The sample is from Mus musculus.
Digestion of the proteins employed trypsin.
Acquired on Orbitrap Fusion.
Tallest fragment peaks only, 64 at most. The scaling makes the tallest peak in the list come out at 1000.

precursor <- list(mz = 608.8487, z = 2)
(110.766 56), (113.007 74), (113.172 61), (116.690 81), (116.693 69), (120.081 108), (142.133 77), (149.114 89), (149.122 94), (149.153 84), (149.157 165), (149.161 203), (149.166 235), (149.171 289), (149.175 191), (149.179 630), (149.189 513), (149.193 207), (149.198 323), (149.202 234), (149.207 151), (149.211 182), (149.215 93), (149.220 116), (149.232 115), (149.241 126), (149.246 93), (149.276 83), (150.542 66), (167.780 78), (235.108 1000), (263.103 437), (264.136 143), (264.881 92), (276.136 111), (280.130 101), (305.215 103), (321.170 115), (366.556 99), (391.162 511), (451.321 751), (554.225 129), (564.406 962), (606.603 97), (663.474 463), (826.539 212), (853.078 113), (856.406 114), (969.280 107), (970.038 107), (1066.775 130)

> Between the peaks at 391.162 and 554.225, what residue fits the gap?
Peak-to-peak difference 163.063; matches tyrosine (Y), residue mass 163.063.

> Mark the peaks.
y1 at 451.321, y2 at 564.406, y3 at 663.474, y4 at 826.539, b2 at 263.103, b3 at 391.162, b4 at 554.225, a2 at 235.108, FQ internal at 276.136, immonium F at 120.081, cleaved tag at 305.215

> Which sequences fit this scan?
DFQYVLK[TMTpro], 0.98

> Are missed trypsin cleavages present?
There are none.